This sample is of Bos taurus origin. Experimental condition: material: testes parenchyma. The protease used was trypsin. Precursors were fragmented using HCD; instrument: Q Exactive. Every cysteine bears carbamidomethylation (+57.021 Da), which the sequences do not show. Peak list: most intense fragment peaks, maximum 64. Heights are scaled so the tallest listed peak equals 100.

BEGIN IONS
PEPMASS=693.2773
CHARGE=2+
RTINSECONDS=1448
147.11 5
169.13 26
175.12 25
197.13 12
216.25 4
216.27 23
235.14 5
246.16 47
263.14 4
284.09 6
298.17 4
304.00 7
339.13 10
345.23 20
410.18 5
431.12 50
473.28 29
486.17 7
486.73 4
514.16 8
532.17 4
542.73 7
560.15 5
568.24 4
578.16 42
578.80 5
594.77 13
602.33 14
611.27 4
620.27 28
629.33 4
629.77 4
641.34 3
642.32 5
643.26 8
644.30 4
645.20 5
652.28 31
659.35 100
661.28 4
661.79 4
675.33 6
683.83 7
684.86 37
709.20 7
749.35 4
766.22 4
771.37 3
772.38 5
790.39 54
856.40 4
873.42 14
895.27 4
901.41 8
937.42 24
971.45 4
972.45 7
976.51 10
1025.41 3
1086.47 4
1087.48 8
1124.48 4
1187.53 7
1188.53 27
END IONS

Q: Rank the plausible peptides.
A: EGDM(ox)M(ox)MGEQVAR, probability 99%

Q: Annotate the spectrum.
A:
* 659.35 = y_6+
* 790.39 = y_7+
* 431.12 = b_4-H2O+
* 246.16 = y_2+
* 578.16 = b_5-H2O+
* 473.28 = y_4+
* 175.12 = y_1+
* 937.42 = y_8+
* 345.23 = y_3+
* 602.33 = y_5+
* 873.42 = y_8-CH4SO+
* 542.73 = y_9++
* 709.20 = b_6-H2O+
* 284.09 = b_3-H2O+
* 772.38 = y_7-H2O+
* 642.32 = y_6-NH3+
* 661.28 = parent-CH4SO++
* 895.27 = b_8-H2O+
* 766.22 = b_7-H2O+
* 532.17 = b_5-CH4SO+
* 641.34 = y_6-H2O+

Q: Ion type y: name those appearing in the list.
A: y1, y2, y3, y4, y5, y6, y7, y8 and y9.

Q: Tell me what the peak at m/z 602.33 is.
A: The ion observed at m/z 602.33 is y_5+. It represents the last 5 residues (EQVAR), charge 1+.